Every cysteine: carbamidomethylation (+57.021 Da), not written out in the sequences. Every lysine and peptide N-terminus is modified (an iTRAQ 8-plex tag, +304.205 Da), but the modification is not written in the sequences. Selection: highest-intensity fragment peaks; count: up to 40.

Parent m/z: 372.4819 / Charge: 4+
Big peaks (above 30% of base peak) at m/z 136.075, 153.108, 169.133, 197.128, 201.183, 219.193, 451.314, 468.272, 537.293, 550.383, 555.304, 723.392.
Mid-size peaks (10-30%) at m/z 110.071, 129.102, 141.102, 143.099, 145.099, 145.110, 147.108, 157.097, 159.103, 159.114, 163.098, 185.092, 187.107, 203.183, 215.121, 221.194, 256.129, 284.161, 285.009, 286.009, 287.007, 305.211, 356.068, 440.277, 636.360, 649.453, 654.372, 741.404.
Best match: YSVSPVVK [high]
Molecular formula: C55[13C]14H115N15[15N]2O18; Monoisotopic mass: 1485.9016 Da; Error: -2.1 ppm; Measured neutral mass: 1485.898 Da
Matched peaks:
y1 +K 451.314
y2 +V 550.383
y3 +V 649.453
b1 +Y 468.272
b2 +S 555.304
b3 +V 654.372
b4 +S 741.404
b2-H2O 537.293
b3-H2O 636.360
b4-H2O 723.392
a1 440.277
internal-SP-CO 157.097
internal-PV-CO 169.133
internal-SP 185.092
internal-SV 187.107
internal-PV 197.128
internal-VSP 284.161
Imm-Y 136.075
cleaved tag 305.211

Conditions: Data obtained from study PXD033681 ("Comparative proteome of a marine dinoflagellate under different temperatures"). Taxonomy: Prorocentrum donghaiense. Recorded for this sample: material: cells; medium: K medium in filtered seawater (30 psu); itraq mix: 19, 22, 25 and 28 °C, two biological replicates each. Protease for the digest: trypsin. Instrument: Q Exactive; fragmentation: HCD.